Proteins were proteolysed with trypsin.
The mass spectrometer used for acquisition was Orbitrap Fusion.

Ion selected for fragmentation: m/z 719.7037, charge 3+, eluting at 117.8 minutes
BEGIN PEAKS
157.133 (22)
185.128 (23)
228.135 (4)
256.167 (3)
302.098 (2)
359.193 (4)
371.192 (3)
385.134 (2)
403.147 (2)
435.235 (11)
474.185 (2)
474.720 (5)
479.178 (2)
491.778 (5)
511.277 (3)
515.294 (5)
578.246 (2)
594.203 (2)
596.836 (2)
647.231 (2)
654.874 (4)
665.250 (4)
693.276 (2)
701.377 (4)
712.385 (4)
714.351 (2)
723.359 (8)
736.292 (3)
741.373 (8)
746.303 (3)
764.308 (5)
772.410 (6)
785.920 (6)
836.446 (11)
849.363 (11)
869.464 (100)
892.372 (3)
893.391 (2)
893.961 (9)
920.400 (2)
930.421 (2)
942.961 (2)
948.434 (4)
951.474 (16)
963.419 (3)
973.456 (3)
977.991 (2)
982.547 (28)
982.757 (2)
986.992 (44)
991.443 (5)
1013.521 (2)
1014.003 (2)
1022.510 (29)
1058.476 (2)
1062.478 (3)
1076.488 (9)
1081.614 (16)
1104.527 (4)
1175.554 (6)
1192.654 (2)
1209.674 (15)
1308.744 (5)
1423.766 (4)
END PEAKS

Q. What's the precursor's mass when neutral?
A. By the relation M = (m/z − 1.00728) × 3, M is 2156.089 Da.

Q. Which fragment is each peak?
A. 359.193 is y3 | 515.294 is y4 | 701.377 is y5 | 772.410 is y6 | 869.464 is y7 | 435.235 is y7 2+ | 982.547 is y8 | 491.778 is y8 2+ | 1081.614 is y9 | 1209.674 is y10 | 1308.744 is y11 | 654.874 is y11 2+ | 1423.766 is y12 | 712.385 is y12 2+ | 785.920 is y13 2+ | 836.446 is y14 2+ | 893.961 is y15 2+ | 951.474 is y16 2+ | 986.992 is y17 2+ | 1022.510 is y18 2+ | 185.128 is b2 | 256.167 is b3 | 371.192 is b4 | 849.363 is b8 | 948.434 is b9 | 1076.488 is b10 | 1175.554 is b11 | 1192.654 is y10-NH3 | 942.961 is y16-NH3 2+ | 977.991 is y17-H2O 2+ | 1014.003 is y18-NH3 2+ | 930.421 is b9-H2O | 1058.476 is b10-H2O | 157.133 is a2 | 228.135 is int(VQ) | 302.098 is int(ADD) | 403.147 is int(ADDT) | 479.178 is int(DDTF) | 511.277 is int(PAWR) | 723.359 is int(PAWRPD)

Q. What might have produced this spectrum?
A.
1) IAADDTFDVQVLPAWRPDK: 99%

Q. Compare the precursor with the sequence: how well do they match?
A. The theoretical value, m/z 719.7040, yields a relative error of -0.4 ppm.

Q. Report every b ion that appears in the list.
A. b2, b3, b4, b8, b9, b10 and b11.

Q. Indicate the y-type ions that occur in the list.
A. y3, y4, y5, y6, y7, y8, y9, y10, y11, y12, y13, y14, y15, y16, y17 and y18.